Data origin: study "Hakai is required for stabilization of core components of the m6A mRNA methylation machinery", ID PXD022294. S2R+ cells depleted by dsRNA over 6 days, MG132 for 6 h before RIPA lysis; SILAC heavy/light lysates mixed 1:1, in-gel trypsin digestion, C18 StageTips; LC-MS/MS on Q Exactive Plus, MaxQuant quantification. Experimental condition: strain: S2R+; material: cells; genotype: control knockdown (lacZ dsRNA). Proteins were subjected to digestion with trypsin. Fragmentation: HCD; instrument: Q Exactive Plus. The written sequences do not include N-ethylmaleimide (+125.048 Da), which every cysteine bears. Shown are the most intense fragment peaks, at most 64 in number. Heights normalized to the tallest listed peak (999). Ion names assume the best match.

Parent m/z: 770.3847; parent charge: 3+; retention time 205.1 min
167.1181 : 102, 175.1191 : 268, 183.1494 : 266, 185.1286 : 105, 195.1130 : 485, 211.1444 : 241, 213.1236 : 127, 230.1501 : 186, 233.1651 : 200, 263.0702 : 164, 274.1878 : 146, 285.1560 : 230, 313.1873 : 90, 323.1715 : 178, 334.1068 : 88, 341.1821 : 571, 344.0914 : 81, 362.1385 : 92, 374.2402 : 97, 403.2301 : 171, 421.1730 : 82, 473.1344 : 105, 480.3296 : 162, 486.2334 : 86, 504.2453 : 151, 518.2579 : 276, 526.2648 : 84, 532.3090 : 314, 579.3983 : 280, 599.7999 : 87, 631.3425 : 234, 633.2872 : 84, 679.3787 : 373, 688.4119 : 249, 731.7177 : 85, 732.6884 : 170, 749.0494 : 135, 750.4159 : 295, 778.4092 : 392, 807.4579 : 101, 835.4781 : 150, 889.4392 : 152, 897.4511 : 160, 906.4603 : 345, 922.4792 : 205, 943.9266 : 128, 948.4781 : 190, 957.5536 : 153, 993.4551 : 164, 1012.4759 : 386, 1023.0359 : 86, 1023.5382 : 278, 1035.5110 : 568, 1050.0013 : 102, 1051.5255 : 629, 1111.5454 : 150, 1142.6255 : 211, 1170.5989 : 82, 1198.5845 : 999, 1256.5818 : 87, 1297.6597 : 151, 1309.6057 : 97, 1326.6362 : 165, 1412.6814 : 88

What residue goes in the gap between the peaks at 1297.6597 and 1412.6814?
The interval measures 115.0217 and matches aspartate (D), residue mass 115.0269.

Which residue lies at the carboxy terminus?
Lysine, K.

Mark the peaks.
b3-H2O++ at 175.1191 | int. DM(ox)A at 334.1068 | int. VDM(ox) at 362.1385 | y4 at 374.2402 | int. CDE at 473.1344 | b4 at 480.3296 | b8++ at 526.2648 | y6 at 532.3090 | b5 at 579.3983 | b9++ at 599.7999 | y7 at 679.3787 | parent-CH4SO+++ at 749.0494 | y8 at 750.4159 | b6 at 807.4579 | y9 at 897.4511 | b7 at 922.4792 | y10-CH4SO at 948.4781 | y10 at 1012.4759 | b8 at 1051.5255 | y11 at 1111.5454 | a9 at 1170.5989 | b9 at 1198.5845 | b10 at 1297.6597 | b11 at 1412.6814

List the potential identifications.
RLPIVCDEFVDM(ox)AFGTGAVK
Conf.: confident, 99%

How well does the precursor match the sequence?
Computed m/z 770.3817, giving +3.9 ppm error.

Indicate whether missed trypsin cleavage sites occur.
1 in total, after R1.

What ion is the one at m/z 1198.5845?
m/z 1198.5845 is due to b9, that is, the first 9 residues (RLPIVCDEF), charge 1+.